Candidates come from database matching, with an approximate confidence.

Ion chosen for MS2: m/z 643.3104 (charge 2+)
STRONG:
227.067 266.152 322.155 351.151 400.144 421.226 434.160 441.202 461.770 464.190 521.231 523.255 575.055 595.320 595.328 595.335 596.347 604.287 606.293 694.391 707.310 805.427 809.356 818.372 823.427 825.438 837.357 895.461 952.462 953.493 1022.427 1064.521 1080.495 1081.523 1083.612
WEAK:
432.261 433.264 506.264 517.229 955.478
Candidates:
  GFEEEVYWVK	very strong
Modified residues: none
Molecular formula: C62H84N12O18
Calculated monoisotopic mass: 1284.6027 Da
Error: +2.8 ppm
Intensity explained: 25%
Cleavages seen: 6 of 9
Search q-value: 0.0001
Protein: Proline--tRNA ligase (proS, A0ABY6HV82)
Species: Candidatus Lokiarchaeum
Precursor neutral mass: 1284.606 Da
Peak labels: 432.261 -> y3, 595.328 -> y4, 606.293 -> y9-NH3++, 694.391 -> y5, 805.427 -> y6-H2O, 823.427 -> y6, 952.462 -> y7, 1022.427 -> b8-H2O, 1081.523 -> y8

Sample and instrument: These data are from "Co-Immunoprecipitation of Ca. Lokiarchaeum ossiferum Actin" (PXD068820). In terms of species, the sample is from Candidatus Lokiarchaeum ossiferum. Experimental condition: material: formaldehyde-crosslinked cell lysate; treatment: anti-Lokiactin antibody pull-down; extract: immunoprecipitation, on-bead digest. Digestion enzyme: trypsin. The data come from timsTOF HT.